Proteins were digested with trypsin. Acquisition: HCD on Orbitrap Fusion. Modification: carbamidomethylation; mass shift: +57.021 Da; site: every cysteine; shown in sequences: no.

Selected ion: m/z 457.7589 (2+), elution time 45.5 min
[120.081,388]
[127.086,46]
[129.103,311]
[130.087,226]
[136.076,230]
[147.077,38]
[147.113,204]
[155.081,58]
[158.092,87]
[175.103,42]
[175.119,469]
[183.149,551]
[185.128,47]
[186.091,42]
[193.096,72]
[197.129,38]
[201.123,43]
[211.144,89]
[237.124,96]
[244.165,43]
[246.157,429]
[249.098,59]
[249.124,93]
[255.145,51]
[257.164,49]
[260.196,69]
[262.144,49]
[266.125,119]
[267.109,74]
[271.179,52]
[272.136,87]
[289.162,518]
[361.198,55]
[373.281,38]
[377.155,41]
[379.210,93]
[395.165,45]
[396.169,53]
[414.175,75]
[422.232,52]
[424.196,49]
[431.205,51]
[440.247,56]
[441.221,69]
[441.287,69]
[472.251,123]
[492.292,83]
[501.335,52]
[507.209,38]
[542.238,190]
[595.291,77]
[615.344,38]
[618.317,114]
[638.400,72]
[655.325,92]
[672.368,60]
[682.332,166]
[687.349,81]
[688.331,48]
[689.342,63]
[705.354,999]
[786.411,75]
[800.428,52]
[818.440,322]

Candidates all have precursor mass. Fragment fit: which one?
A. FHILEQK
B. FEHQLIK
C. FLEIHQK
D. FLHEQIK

Candidate B. Matched b and y ions: 1 for A, 8 for B, 1 for C and 3 for D.

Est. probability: 99%
Peak identities: 120.081 is immonium F, 129.103 is y1-H2O, 130.087 is y1-NH3, 147.113 is y1, 249.124 is a2, 260.196 is y2, 373.281 is y3, 396.169 is b3-H2O, 414.175 is b3, 501.335 is y4, 542.238 is b4, 638.400 is y5, 655.325 is b5